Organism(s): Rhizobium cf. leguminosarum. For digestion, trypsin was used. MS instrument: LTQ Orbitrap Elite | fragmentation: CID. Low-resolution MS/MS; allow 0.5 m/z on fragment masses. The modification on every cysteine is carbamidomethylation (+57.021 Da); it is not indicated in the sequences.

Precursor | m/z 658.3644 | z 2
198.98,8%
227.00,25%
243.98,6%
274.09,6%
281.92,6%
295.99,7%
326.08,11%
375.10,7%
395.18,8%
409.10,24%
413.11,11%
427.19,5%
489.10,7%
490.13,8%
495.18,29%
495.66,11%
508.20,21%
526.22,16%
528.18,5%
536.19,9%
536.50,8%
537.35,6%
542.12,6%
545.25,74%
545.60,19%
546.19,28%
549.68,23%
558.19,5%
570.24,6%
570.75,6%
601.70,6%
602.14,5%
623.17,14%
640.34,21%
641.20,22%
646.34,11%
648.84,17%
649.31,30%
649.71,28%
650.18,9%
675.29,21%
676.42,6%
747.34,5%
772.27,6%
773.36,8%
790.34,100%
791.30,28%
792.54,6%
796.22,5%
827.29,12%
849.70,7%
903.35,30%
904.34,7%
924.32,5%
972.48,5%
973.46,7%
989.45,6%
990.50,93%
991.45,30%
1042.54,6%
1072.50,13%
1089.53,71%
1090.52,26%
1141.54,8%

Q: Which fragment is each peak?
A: 274.09 y(2), 375.10 y(3), 489.10 y(4), 675.29 y(6), 790.34 y(7), 903.35 y(8), 990.50 y(9), 495.66 y(9) 2+, 1089.53 y(10), 545.25 y(10) 2+, 601.70 y(11) 2+, 227.00 b(2), 326.08 b(3), 413.11 b(4), 526.22 b(5), 641.20 b(6), 827.29 b(8), 1042.54 b(10), 1141.54 b(11), 528.18 y(5)-H2O, 772.27 y(7)-H2O, 972.48 y(9)-H2O, 973.46 y(9)-NH3, 1072.50 y(10)-NH3, 395.18 b(4)-H2O, 508.20 b(5)-H2O, 623.17 b(6)-H2O, 924.32 b(9)-NH3, 198.98 a(2), 649.31 parent-H2O 2+, 676.42 y(6) M+1, 791.30 y(7) M+1, 904.34 y(8) M+1, 991.45 y(9) M+1, 1090.52 y(10) M+1

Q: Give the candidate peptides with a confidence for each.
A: ILVSIDEGNTVR (near certain)